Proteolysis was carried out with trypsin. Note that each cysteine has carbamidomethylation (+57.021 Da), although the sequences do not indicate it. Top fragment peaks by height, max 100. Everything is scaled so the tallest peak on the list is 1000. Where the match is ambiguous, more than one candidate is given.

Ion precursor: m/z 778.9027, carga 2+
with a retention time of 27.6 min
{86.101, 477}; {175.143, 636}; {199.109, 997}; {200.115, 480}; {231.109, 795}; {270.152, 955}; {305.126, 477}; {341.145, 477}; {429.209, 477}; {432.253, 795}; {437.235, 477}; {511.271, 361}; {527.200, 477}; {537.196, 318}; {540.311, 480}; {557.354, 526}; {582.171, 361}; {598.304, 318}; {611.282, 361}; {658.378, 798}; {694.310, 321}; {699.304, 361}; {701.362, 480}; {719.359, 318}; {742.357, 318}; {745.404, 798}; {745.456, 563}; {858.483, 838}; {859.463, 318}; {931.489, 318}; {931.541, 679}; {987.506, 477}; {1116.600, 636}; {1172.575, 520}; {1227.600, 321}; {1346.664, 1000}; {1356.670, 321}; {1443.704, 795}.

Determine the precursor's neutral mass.
First m/z − 1.00728, then × 2: 1555.791 Da.

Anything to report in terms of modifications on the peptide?
Modifications to report: none.

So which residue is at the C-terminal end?
Arginine [R].

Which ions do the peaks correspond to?
ion	m/z
y_6+	658.378
y_7+	745.404
y_8+	858.483
y_9+	987.506
y_10+	1116.600
y_12+	1346.664
y_13+	1443.704
b_6+	699.304
y_5-NH3+	540.311
y_11-H2O+	1227.600

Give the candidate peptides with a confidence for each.
IPTEEELSTPTAIR, 99%

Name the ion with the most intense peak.
What appears at m/z 1346.664 is y_12+, namely the last 12 residues (TEEELSTPTAIR), charge 1+.